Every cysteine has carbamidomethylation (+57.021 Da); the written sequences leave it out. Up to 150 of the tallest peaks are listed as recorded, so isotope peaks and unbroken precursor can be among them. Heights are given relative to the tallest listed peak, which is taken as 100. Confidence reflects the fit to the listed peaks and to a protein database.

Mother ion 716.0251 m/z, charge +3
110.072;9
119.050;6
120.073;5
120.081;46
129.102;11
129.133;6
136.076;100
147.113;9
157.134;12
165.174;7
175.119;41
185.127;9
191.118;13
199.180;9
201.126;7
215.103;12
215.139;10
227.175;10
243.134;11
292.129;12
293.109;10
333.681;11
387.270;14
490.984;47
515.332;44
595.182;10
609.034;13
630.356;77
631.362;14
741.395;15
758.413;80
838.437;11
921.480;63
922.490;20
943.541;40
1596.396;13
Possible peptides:
1. VDYEYSELLLYQN[Deamidated]QVLR | probable, 85%
2. VDYEYSELLLYQNQ[Deamidated]VLR | outside chance, 5%
Modified residues: deamidation on N13 | Chemical formula: C98H148N22O32 | Calculated monoisotopic mass: 2145.0630 Da | Explained intensity: 64% | Bond coverage: 7 of 16 | Taxon: Homo sapiens | Measured neutral mass: 2145.053 Da | Residues whose order the peaks leave open: V1-D2, Y3-L10, V15-L16
Fragment annotation (first sequence): immonium Y = 136.076 | y6 = 758.413 | y5 = 630.356 | y7 = 921.480 | y4 = 515.332 | y1 = 175.119 | y7 isotope = 922.490 | y6-NH3 = 741.395 | y5 isotope = 631.362 | y3 = 387.270 | internal-YQ = 292.129 | b2 = 215.103 | internal-EL = 243.134 | internal-EL-CO = 215.139 | internal-LL = 227.175 | internal-LL-CO = 199.180

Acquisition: The sample originates from Homo sapiens. The proteins had been digested by trypsin. Fragmentation | HCD.